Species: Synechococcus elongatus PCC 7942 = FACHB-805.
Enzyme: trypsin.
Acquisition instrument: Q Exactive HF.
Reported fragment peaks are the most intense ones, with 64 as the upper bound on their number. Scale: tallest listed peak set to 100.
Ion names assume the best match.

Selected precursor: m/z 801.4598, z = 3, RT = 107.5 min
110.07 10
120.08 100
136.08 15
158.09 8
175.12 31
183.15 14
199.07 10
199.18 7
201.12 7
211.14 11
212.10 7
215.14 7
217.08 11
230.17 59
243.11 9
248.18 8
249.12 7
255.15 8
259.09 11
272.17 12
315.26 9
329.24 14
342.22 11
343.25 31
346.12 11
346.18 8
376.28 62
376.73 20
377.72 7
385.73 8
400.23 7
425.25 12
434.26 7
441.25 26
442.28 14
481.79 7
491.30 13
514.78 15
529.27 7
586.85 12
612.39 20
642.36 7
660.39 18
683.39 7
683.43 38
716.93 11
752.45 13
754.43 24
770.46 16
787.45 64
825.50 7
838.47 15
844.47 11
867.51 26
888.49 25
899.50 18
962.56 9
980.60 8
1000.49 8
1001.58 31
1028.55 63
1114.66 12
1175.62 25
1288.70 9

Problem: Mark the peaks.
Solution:
175.12  y1+ +R
442.28  y4+ +PLG
787.45  y7+ +PFT
888.49  y8+ +T
1001.58  y9+ +L
1114.66  y10+ +I
343.25  b1+ +[TMT6plex]-L
612.39  b4+ +PTA
683.43  b5+ +A
770.46  b6+ +S
899.50  b7+ +E
1028.55  b8+ +E
1175.62  b9+ +F
1288.70  b10+ +L
158.09  y1-NH3+
425.25  y4-NH3+
752.45  b6-H2O+
315.26  a1+
183.15  internal PL-CO
199.07  internal SE-H2O
211.14  internal PL
215.14  internal LT
217.08  internal SE
249.12  internal FT
259.09  internal EE
346.12  internal SEE
346.18  internal TPF
120.08  Imm-F
230.17  cleaved tag

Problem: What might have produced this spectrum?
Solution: {"[TMT6plex]-LPTAASEEFLILTPFTPLGR": "almost certain, 99%"}
Probable co-eluting peptide: [TMT6plex]-VPALNTHPLFIQDLSDLVEQTLEQPR, 4+, precursor 801.44. Ions: y2+ 272.17, y3+ 400.23, y4+ 529.27, y5+ 642.36, b6+ 825.50, b7+ 962.56